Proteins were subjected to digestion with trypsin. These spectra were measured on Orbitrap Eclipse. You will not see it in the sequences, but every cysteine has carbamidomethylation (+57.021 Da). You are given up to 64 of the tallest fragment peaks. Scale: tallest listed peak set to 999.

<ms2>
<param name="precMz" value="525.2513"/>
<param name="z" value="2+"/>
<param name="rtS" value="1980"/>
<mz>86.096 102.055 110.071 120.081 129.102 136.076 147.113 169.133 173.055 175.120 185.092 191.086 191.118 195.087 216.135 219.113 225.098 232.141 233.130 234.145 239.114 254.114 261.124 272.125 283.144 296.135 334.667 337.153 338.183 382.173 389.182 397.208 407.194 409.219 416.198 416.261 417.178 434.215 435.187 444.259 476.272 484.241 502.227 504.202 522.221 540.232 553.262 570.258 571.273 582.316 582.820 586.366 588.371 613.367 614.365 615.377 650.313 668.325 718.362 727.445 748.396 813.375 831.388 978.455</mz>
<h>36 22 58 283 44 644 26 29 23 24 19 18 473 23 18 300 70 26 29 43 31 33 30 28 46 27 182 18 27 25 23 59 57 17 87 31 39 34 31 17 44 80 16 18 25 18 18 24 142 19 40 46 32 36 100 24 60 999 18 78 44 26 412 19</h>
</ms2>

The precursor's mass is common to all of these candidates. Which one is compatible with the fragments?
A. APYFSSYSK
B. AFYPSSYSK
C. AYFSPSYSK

Candidate B: AFYPSSYSK.

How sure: secure
Peak identities: immonium F (120.081) | y1-H2O (129.102) | immonium Y (136.076) | y1 (147.113) | PS internal (185.092) | a2 (191.118) | y2-H2O (216.135) | b2 (219.113) | YP-CO internal (233.130) | y2 (234.145) | PSS-H2O internal (254.114) | YP internal (261.124) | PSS internal (272.125) | y6²⁺ (334.667) | b3 (382.173) | y3 (397.208) | y7-H2O²⁺ (407.194) | y7²⁺ (416.198) | YPSS internal (435.187) | y4 (484.241) | PSSYS internal (522.221) | y5-H2O (553.262) | y5 (571.273) | y6-H2O (650.313) | y6 (668.325) | y7-H2O (813.375) | y7 (831.388) | y8 (978.455)